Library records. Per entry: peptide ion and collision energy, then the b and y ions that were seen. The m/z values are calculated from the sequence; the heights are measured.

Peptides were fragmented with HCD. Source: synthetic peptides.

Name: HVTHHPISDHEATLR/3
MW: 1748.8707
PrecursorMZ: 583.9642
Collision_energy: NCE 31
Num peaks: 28
175.119 100 y1
237.135 559 b2
306.654 210 b5++
338.182 60 b3
355.180 60 b6++
363.698 120 y6++
411.722 180 b7++
460.288 140 y4
464.728 110 y8++
475.241 280 b4
512.752 180 b9++
521.270 60 y9++
569.796 999 y10++
581.281 50 b10++
589.330 160 y5
612.300 410 b5
638.326 320 y11++
645.802 80 b11++
681.321 40 b12++
706.855 110 y12++
726.389 210 y6
757.379 649 y13++
806.913 250 y14++
841.416 80 y7
928.448 420 y8
1024.496 50 b9
1041.532 90 y9
1138.585 519 y10

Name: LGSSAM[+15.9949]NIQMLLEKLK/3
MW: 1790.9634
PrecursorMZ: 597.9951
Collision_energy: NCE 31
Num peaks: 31
147.113 200 y1
171.113 490 b2
258.145 130 b3
260.197 210 y2
315.713 20 y5++
372.255 30 y6++
388.292 240 y3
416.214 30 b5
437.775 20 y7++
501.804 20 y8++
517.334 360 y4
558.346 20 y9++
563.249 60 b6
615.368 110 y10++
630.419 539 y5
677.292 220 b7
688.886 250 y11++
724.404 280 y12++
743.503 450 y6
767.920 270 y13++
790.376 80 b8
811.436 440 y14++
839.947 999 y15++
874.543 639 y7
918.435 90 b9
1002.602 689 y8
1049.475 60 b10
1115.686 120 y9
1162.559 20 b11
1229.729 240 y10
1376.764 30 y11

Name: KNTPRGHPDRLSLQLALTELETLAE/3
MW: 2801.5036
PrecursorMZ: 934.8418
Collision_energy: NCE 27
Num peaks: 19
148.060 307 y1
219.098 538 y2
332.182 128 y3
433.229 128 y4
502.257 77 b9++
562.272 51 y5
791.427 359 b7
800.937 154 b14++
804.399 77 y7
857.479 231 b15++
892.998 410 b16++
949.540 512 b17++
1000.063 205 b18++
1003.507 77 b9
1064.585 999 b19++
1121.127 410 b20++
1185.648 666 b21++
1236.172 282 b22++
1292.714 231 b23++

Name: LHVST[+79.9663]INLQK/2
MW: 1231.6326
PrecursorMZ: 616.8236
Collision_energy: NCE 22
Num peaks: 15
147.113 120 y1
251.150 999 b2
275.171 40 y2
350.219 290 b3
388.255 50 y3
437.251 40 b4
502.298 130 y4
560.282 300 y9++
615.382 70 y5
731.349 60 b6
845.392 50 b7
883.428 300 y7
958.476 50 b8
982.497 559 y8
1086.534 60 b9

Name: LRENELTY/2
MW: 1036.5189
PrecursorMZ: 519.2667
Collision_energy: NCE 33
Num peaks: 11
182.081 579 y1
270.192 30 b2
283.129 380 y2
321.664 70 b5++
378.206 30 b6++
399.235 20 b3
428.730 130 b7++
513.278 90 b4
642.321 999 b5
755.405 619 b6
856.452 300 b7

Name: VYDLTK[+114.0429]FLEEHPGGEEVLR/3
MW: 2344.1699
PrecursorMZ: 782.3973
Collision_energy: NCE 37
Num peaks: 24
175.119 140 y1
263.139 80 b2
288.203 20 y2
378.166 190 b3
387.271 60 y3
428.730 70 y8++
491.250 40 b4
497.259 30 y9++
516.314 60 y4
626.302 20 y11++
645.357 20 y5
682.844 50 y12++
702.378 60 y6
756.378 90 y13++
759.400 200 y7
856.452 999 y8
877.447 50 y14++
927.971 30 y15++
993.511 190 y9
1122.554 120 y10
1123.558 50 y18++
1251.596 120 y11
1364.680 100 y12
1511.749 70 y13

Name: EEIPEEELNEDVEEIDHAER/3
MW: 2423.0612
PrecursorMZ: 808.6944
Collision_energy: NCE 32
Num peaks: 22
175.119 150 y1
259.092 999 b2
372.177 110 b3
375.199 110 y3
512.258 390 y4
598.272 150 b5
627.284 230 y5
728.321 110 y12++
740.369 210 y6
784.863 120 y13++
849.384 70 y14++
869.411 170 y7
913.906 160 y15++
978.427 140 y16++
998.454 330 y8
1026.953 549 y17++
1083.484 50 b9
1097.522 180 y9
1212.549 160 y10
1341.592 90 y11
1455.635 190 y12
1568.719 50 y13

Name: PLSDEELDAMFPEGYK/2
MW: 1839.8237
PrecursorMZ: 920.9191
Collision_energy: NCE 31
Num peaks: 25
147.113 50 y1
211.144 270 b2
298.176 130 b3
310.176 50 y2
367.198 190 y3
413.203 220 b4
496.240 60 y4
542.246 100 b5
593.293 999 y5
671.288 160 b6
740.361 320 y6
784.372 70 b7
871.402 150 y7
872.393 50 y15++
899.399 100 b8
942.439 250 y8
970.436 70 b9
1057.466 280 y9
1101.477 40 b10
1170.550 190 y10
1248.545 30 b11
1299.593 110 y11
1428.635 60 y12
1543.662 40 y13
1630.694 120 y14

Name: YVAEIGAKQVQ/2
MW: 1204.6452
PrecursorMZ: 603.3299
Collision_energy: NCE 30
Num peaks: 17
147.076 999 y1
246.145 127 y2
263.139 856 b2
334.176 333 b3
374.203 48 y3
463.219 333 b4
502.298 174 y4
573.336 79 y5
630.357 729 y6
633.324 48 b6
743.441 444 y7
832.456 48 b8
872.484 206 y8
943.521 840 y9
960.515 111 b9
1042.589 48 y10
1059.583 127 b10

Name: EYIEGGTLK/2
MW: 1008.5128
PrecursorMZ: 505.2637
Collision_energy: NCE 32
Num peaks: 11
147.113 100 y1
260.197 110 y2
293.113 170 b2
359.211 50 y7++
361.245 30 y3
406.197 10 b3
418.266 70 y4
475.287 629 y5
604.330 999 y6
717.414 569 y7
880.477 40 y8

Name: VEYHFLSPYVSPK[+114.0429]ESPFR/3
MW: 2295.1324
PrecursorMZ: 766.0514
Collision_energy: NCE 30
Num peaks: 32
175.119 40 y1
229.118 50 b2
419.240 70 y3
438.716 10 b7++
439.230 50 y6++
487.243 110 b8++
487.756 999 y7++
506.272 140 y4
529.241 90 b4
531.272 300 y8++
568.774 30 b9++
618.308 20 b10++
635.315 180 y5
661.824 10 b11++
662.338 20 y10++
676.309 130 b5
710.865 40 y11++
754.381 30 y12++
789.393 140 b6
831.420 10 b13++
876.425 260 b7
877.453 200 y6
884.457 10 y14++
952.986 20 y15++
974.505 460 y7
1061.537 350 y8
1136.541 180 b9
1160.606 70 y9
1235.609 40 b10
1322.642 30 b11
1323.669 30 y10
1420.722 10 y11

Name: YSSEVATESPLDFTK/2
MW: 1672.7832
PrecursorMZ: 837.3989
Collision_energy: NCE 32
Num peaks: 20
147.113 70 y1
248.160 150 y2
251.103 290 b2
338.135 60 b3
395.229 290 y3
467.177 290 b4
510.256 280 y4
566.246 70 b5
623.340 30 y5
637.283 30 b6
720.393 649 y6
738.330 10 b7
807.425 549 y7
936.467 260 y8
1037.515 599 y9
1108.552 999 y10
1207.620 280 y11
1336.663 60 y12
1423.695 80 y13
1510.727 30 y14